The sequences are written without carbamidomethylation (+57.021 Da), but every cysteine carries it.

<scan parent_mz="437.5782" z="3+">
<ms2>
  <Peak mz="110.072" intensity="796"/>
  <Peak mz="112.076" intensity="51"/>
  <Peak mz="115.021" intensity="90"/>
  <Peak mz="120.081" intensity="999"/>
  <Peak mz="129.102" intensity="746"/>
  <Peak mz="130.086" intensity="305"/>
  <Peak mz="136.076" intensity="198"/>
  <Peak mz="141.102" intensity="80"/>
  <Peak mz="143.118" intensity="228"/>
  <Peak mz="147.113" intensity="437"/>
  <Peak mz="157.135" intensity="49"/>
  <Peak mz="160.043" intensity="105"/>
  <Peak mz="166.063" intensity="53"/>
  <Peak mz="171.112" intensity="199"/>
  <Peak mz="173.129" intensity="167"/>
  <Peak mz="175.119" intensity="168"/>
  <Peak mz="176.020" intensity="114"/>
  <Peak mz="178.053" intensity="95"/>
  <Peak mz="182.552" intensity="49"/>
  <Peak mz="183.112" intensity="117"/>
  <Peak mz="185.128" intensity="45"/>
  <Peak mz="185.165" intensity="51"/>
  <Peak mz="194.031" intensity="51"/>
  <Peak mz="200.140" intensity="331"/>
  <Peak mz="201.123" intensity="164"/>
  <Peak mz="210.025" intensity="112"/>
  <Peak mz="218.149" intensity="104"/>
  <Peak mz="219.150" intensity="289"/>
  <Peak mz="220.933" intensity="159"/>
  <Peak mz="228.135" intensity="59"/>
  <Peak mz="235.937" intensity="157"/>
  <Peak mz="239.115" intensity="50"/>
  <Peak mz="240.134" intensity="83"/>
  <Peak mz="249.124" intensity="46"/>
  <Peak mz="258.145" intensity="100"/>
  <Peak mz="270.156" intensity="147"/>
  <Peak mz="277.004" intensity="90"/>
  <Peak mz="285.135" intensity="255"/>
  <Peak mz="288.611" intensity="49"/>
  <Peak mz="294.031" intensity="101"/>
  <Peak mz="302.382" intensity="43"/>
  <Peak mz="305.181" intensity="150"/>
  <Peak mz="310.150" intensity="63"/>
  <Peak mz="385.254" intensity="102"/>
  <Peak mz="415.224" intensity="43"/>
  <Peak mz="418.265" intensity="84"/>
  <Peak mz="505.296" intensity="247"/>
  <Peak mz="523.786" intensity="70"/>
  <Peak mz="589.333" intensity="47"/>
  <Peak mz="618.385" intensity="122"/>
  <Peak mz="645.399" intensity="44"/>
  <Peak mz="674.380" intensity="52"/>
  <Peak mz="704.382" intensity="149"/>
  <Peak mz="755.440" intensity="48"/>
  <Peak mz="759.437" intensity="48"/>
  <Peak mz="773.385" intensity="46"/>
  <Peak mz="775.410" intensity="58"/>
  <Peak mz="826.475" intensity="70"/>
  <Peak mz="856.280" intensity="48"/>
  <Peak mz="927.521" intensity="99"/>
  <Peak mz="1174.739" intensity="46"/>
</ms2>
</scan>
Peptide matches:
#1 VFHTAHLSLSAK, 99%
Mods: none
Calculated mass: 1309.7143 Da
Error: -1.1 ppm
Intensity explained: 59%
Residues whose order the peaks leave open: V1-H3
Labelled peaks:
- imm(F), 120.081
- imm(H), 110.072
- y1-H2O, 129.102
- y1, 147.113
- y2-H2O, 200.140
- y1-NH3, 130.086
- a2, 219.150
- internal-FH, 285.135
- y5, 505.296
- y2-NH3, 201.123
- y3, 305.181
- y6, 618.385
- y2, 218.149
- y9, 927.521
- y4, 418.265
- y8, 826.475
- y10-H2O++, 523.786
- internal-HTA, 310.150
- internal-HT, 239.115
- y7, 755.440

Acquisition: Peptides were produced with trypsin as the protease. The data come from Orbitrap Fusion. These are deconvoluted peaks, so an ion of higher charge, the precursor included, can appear at its 1+ m/z.